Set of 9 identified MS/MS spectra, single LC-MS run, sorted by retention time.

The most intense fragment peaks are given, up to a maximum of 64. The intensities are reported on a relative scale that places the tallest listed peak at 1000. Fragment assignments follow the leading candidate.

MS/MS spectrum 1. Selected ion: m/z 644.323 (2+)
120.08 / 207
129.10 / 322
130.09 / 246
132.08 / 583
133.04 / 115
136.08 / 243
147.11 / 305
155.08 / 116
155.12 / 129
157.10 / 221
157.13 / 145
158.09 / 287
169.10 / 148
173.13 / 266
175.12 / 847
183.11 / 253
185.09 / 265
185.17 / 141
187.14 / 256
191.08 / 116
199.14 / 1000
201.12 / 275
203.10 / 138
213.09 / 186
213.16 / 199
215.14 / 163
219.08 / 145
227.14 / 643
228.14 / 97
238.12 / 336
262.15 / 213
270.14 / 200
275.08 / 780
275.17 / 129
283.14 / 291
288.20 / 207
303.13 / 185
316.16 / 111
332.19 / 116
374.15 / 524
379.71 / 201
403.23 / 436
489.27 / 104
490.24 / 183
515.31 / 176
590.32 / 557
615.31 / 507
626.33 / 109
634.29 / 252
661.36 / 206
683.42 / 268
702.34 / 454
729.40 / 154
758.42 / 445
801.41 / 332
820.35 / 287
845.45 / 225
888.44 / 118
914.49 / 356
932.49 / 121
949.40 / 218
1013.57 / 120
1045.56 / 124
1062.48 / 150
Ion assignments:
y1 +K: 147.11
y3 +GA: 275.17
y4 +G: 332.19
y5 +A: 403.23
y7 +PD: 615.31
y8 +S: 702.34
y9 +V: 801.41
y10 +I: 914.49
b2 +NC[+57.0215]: 275.08
b3 +V: 374.15
y1-H2O: 129.10
y1-NH3: 130.09
y2-NH3: 201.12
Imm-C(cam): 133.04
Peptide matches:
- NC[+57.0215]VIVSPDAGGAK 99%
Explained intensity: 28%
Bonds covered: 9 of 12
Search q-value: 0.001
Stretches of unproven order: N1-C2, P7-D8, G11-A12

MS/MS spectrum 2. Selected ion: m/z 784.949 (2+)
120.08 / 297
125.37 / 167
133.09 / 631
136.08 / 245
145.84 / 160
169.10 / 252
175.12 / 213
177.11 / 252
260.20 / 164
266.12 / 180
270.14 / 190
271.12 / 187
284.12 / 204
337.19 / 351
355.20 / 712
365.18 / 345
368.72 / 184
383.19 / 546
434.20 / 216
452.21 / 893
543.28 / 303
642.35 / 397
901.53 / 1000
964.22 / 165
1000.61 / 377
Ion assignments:
y2 +IK: 260.20
y9: 901.53
y10 +V: 1000.61
b3 +[-17.0265]-QAT: 284.12
b4 +V: 383.19
b3-H2O: 266.12
b4-H2O: 365.18
b5-H2O: 452.21
a4: 355.20
internal PSASSL: 543.28
Peptide matches:
- [-17.0265]-QATVSVVPSASSLVIK 90%
Explained intensity: 55%
Bonds covered: 5 of 15
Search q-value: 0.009
Stretches of unproven order: Q1-T3, S5-V6, P8-V14, I15-K16

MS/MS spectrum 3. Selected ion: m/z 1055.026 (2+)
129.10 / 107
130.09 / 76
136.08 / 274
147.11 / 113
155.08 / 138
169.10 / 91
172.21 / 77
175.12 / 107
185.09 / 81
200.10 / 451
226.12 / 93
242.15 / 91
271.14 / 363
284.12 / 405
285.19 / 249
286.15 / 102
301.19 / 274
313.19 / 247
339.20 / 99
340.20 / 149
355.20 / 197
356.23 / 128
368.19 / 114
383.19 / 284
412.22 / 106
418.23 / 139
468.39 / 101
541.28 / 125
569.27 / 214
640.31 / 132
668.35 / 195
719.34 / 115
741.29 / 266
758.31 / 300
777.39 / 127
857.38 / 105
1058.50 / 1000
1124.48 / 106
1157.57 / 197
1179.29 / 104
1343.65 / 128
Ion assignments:
y1 +K: 147.11
y3 +PG: 301.19
y7: 719.34
y11: 1058.50
y12 +V: 1157.57
y13 +W: 1343.65
b3 +AGA: 200.10
b4 +I: 313.19
y1-H2O: 129.10
y1-NH3: 130.09
y4-H2O: 412.22
a4: 285.19
internal PAG: 226.12
internal GAI: 242.15
internal PAD: 284.12
internal PADV: 383.19
internal PADVW: 569.27
Peptide matches:
- AGAIAPADVWVPAGNTGMEPGK 90%
Explained intensity: 53%
Bonds covered: 8 of 21
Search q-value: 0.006
Stretches of unproven order: A1-A3, A5-V9, P12-N15, T16-E19, P20-G21

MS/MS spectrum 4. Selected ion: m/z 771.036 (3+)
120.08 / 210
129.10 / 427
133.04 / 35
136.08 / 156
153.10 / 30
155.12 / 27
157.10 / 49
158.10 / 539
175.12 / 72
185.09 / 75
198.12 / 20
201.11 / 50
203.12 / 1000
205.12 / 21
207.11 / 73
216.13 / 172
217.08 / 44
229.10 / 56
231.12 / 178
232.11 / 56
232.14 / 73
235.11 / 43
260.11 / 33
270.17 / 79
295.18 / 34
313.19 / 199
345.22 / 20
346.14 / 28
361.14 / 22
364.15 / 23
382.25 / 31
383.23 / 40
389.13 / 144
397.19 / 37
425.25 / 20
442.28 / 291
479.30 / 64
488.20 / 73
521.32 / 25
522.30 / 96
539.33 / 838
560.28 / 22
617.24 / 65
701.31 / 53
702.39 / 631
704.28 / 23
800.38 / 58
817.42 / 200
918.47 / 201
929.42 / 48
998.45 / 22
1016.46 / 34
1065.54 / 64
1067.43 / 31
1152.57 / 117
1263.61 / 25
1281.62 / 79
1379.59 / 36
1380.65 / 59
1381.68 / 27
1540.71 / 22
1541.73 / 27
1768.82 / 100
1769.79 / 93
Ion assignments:
y1 +R: 175.12
y2 +G: 232.14
y3 +L: 345.22
y4 +P: 442.28
y5 +P: 539.33
y5^2: 270.17
y6 +Y: 702.39
y7 +D: 817.42
y8 +T: 918.47
y9 +F: 1065.54
y10 +S: 1152.57
y11 +E: 1281.62
y13 +C[+57.0215]V: 1540.71
y15 +PM: 1768.82
b2 +MV: 231.12
y4-NH3: 425.25
y5-NH3: 522.30
y11-H2O: 1263.61
b4-H2O: 397.19
a2: 203.12
internal PS-CO: 157.10
internal PS: 185.09
internal SK-H2O: 198.12
internal SF-CO: 207.11
internal SK: 216.13
internal ES: 217.08
internal C[+57.0215]V-CO: 232.11
internal SF: 235.11
internal C[+57.0215]V: 260.11
internal PSK-H2O: 295.18
internal PSK: 313.19
internal ESF-H2O: 346.14
internal ESF: 364.15
internal PMC[+57.0215]: 389.13
internal PMC[+57.0215]V: 488.20
internal PMC[+57.0215]VE: 617.24
internal PSKPMC[+57.0215]: 701.31
internal PMC[+57.0215]VES: 704.28
Imm-F: 120.08
Imm-C(cam): 133.04
Imm-Y: 136.08
y13 M+1: 1541.73
Peptide matches:
- MVPSKPMC[+57.0215]VESFTDYPPLGR 99%
Explained intensity: 77%
Bonds covered: 14 of 19
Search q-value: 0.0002
Stretches of unproven order: M1-V2, P3-K5, P6-M7, C8-V9

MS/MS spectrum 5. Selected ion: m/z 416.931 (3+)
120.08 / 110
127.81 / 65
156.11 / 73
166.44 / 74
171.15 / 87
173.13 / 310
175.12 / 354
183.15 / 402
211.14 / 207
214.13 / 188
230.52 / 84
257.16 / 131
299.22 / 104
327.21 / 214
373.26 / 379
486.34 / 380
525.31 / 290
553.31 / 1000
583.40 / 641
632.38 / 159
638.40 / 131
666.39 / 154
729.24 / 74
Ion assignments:
y1 +R: 175.12
y3 +VV: 373.26
y4 +I: 486.34
y5 +P: 583.40
b2 +GR: 214.13
b3 +I: 327.21
b5 +PE: 553.31
b6 +I: 666.39
y2-NH3: 257.16
a3: 299.22
a5: 525.31
a6: 638.40
internal IP-CO: 183.15
internal IP: 211.14
Peptide matches:
- GRIPEIPIVVR 99%
Explained intensity: 82%
Bonds covered: 7 of 10
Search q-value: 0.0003
Stretches of unproven order: G1-R2, P4-E5

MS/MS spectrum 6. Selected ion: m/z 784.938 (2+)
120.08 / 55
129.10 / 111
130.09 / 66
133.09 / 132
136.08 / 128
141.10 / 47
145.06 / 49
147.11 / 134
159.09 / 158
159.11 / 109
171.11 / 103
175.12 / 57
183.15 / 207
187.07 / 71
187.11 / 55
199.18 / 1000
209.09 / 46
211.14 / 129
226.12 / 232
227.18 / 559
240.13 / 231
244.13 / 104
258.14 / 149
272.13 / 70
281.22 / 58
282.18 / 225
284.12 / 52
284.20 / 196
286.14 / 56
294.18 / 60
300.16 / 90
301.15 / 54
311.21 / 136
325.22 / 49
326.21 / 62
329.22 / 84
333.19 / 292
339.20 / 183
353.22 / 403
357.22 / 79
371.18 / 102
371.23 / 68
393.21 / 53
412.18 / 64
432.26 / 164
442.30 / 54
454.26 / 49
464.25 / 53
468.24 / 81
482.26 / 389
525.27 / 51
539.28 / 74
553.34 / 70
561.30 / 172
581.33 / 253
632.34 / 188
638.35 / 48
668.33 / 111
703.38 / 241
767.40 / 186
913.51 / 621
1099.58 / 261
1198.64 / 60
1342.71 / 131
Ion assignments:
y1 +K: 147.11
y2 +W: 333.19
y3 +V: 432.26
y4 +E: 561.30
y5 +A: 632.34
y6 +A: 703.38
y8 +PI: 913.51
y10 +GE: 1099.58
y11 +V: 1198.64
y13 +GS: 1342.71
b2 +IL: 227.18
b3 +G: 284.20
b4 +S: 371.23
y1-H2O: 129.10
y1-NH3: 130.09
b4-H2O: 353.22
b7-H2O: 638.35
a2: 199.18
internal GS: 145.06
internal SV-CO: 159.11
internal LG: 171.11
internal PI-CO: 183.15
internal GE: 187.07
internal SV: 187.11
internal PI: 211.14
internal GSV-H2O: 226.12
internal LGS-H2O: 240.13
internal GSV: 244.13
internal LGS: 258.14
internal AAE: 272.13
internal PIA: 282.18
internal GEP: 284.12
internal AEV: 300.16
internal GSVG: 301.15
internal LGSV: 357.22
internal PIAAE: 482.26
internal PIAAEV: 581.33
Imm-W: 159.09
Peptide matches:
- ILGSVGEPIAAEVWK 99%
Explained intensity: 78%
Bonds covered: 11 of 14
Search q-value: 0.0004
Stretches of unproven order: G6-E7, P8-I9

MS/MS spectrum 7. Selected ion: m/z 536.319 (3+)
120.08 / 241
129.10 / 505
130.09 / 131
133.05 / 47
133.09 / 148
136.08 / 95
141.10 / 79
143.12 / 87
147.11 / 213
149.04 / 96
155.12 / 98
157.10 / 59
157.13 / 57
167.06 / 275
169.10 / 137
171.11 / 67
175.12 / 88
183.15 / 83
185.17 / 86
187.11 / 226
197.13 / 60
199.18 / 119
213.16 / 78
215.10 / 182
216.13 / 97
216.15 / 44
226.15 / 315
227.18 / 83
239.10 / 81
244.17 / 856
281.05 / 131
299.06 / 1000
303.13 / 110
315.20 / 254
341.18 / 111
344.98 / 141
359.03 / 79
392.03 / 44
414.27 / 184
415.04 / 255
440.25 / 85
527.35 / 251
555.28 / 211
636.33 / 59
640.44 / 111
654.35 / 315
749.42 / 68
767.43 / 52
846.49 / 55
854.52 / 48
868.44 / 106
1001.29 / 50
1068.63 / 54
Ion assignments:
y1 +K: 147.11
y2 +P: 244.17
y3 +A: 315.20
y4 +V: 414.27
y5 +L: 527.35
y6 +I: 640.44
y10: 1068.63
b2 +VD: 215.10
b6: 654.35
b8 +VD: 868.44
y1-H2O: 129.10
y1-NH3: 130.09
y2-H2O: 226.15
b6-H2O: 636.33
a2: 187.11
internal PKD: 341.18
internal PKDVD: 555.28
Peptide matches:
- VDVPKDVDVILVAPK 99%
Explained intensity: 48%
Bonds covered: 10 of 14
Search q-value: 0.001
Stretches of unproven order: V1-D2, V3-K5, V7-D8

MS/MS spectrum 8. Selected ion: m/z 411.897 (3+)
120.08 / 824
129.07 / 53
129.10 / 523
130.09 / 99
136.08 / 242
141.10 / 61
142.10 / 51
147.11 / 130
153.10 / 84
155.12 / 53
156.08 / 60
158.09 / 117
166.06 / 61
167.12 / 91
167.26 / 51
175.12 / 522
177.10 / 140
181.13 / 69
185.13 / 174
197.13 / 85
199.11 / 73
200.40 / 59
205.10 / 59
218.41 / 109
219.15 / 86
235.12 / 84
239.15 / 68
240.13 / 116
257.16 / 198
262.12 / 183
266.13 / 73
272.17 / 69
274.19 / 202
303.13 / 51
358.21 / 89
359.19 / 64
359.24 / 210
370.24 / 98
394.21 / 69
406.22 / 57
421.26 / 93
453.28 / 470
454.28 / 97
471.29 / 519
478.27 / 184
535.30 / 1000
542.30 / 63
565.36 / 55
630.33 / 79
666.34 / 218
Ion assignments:
y1 +R: 175.12
y2 +V: 274.19
y3 +F: 421.26
y4 +G: 478.27
y5 +G: 535.30
y6 +M: 666.34
b2 +KQ: 257.16
b3 +I: 370.24
b4 +T: 471.29
y1-NH3: 158.09
b2-H2O: 239.15
b2-NH3: 240.13
b4-H2O: 453.28
parent-NH3^3: 406.22
internal GF-CO: 177.10
internal GF: 205.10
internal GGF: 262.12
Imm-F: 120.08
Peptide matches:
- KQITPMGGFVR 99%
Explained intensity: 61%
Bonds covered: 9 of 10
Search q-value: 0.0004
Stretches of unproven order: K1-Q2

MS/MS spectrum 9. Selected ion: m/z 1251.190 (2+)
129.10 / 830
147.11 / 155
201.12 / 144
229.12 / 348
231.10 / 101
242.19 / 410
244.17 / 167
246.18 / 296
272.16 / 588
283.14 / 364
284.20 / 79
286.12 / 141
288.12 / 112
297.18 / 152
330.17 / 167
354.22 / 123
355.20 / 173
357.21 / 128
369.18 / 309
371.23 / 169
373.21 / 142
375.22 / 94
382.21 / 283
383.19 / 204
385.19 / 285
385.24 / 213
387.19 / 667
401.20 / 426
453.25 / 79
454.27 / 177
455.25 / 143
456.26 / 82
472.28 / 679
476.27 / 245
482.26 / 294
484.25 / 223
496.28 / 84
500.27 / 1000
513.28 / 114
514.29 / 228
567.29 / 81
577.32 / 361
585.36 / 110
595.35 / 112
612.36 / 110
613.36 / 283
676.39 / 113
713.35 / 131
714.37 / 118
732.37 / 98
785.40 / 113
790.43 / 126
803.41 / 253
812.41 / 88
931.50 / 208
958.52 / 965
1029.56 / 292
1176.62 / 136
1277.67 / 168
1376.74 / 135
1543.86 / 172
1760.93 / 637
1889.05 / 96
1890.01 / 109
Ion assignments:
y1 +K: 147.11
y2 +V: 246.18
y3 +E: 375.22
y4 +T: 476.27
y5 +T: 577.32
y6 +V: 676.39
y7 +N: 790.43
y9 +PA: 958.52
y10 +A: 1029.56
y11 +F: 1176.62
y12 +T: 1277.67
y13 +V: 1376.74
y17: 1760.93
b2 +VE: 229.12
b3 +T: 330.17
b4 +G: 387.19
b5 +I: 500.27
b6 +I: 613.36
b15: 1543.86
y1-H2O: 129.10
b4-H2O: 369.18
b5-H2O: 482.26
b6-H2O: 595.35
a2: 201.12
a5: 472.28
a6: 585.36
internal ET: 231.10
internal IK: 242.19
internal TGI: 272.16
internal PAN: 283.14
internal GII: 284.20
internal PGM: 286.12
internal ETG: 288.12
internal PANV: 382.21
internal PGMV: 385.19
internal TGII: 385.24
internal ETGI: 401.20
Peptide matches:
- VETGIIKPGMVVTFAPANVTTEVK 99%
Explained intensity: 76%
Bonds covered: 18 of 23
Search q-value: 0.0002
Stretches of unproven order: V1-E2, P8-V11, P16-A17

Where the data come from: The sample originates from Aspergillus fumigatus CEA10. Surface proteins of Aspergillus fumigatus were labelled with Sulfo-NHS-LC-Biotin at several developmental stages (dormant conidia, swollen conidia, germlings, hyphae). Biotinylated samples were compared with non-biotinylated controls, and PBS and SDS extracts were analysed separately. Sample conditions: strain: CEA10; extract: SDS buffer extract. Proteolysis was carried out with trypsin. The mass spectrometer used for acquisition was Q Exactive HF.